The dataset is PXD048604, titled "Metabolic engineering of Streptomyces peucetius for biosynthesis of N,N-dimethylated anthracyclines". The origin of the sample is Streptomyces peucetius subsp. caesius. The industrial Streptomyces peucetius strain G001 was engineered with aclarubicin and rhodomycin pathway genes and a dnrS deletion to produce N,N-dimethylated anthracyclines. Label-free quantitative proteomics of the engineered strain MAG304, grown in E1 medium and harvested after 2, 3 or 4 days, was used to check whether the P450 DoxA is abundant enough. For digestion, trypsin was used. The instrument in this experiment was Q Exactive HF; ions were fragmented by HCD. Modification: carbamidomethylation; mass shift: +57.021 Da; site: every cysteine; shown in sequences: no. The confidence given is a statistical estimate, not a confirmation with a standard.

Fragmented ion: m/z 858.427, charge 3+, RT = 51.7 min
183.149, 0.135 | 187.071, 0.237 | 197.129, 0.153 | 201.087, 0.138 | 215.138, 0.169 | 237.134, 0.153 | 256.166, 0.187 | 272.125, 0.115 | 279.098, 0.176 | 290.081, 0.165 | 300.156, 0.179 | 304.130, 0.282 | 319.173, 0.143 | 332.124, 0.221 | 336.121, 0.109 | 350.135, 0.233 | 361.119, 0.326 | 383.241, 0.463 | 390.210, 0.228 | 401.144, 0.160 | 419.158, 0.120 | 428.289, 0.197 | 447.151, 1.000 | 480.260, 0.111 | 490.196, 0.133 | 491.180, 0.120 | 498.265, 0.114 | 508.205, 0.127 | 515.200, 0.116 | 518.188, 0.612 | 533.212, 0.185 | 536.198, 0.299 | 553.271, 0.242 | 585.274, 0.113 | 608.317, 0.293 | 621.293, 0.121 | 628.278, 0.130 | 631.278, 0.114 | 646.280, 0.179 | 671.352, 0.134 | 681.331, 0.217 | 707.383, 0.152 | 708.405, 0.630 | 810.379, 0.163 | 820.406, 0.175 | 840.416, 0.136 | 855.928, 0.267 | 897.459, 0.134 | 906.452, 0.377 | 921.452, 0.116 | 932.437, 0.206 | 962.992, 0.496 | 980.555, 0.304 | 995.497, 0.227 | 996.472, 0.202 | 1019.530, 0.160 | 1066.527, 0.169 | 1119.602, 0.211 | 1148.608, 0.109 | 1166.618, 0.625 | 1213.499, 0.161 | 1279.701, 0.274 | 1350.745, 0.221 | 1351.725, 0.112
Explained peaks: {"383.241": "y3", "498.265": "y4", "708.405": "y6", "980.555": "y9", "1166.618": "y11", "1279.701": "y12", "1350.745": "y13", "820.406": "y15++", "855.928": "y16++", "906.452": "y17++", "962.992": "y18++", "1019.530": "y19++", "187.071": "b2", "350.135": "b3", "536.198": "b5", "480.260": "y4-H2O", "1148.608": "y11-H2O", "897.459": "y17-H2O++", "332.124": "b3-H2O", "447.151": "b4-H2O", "518.188": "b5-H2O", "631.278": "b6-H2O", "508.205": "a5", "197.129": "int. IT-H2O", "201.087": "int. EA", "215.138": "int. IT", "237.134": "int. HV", "279.098": "int. YD", "290.081": "int. CE", "300.156": "int. DAI", "336.121": "int. GYD", "361.119": "int. ACE"}
Best candidate: EGYDAIITACEALGEGSKPLDHVK
Probability: 99%
Could also be: none in contention
PTMs: only the fixed ones
Molecular formula: C111H177N29O39S
Share of listed intensity explained: 62%
Bonds covered: 14 of 23
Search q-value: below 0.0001
Measured neutral mass: 2572.259 Da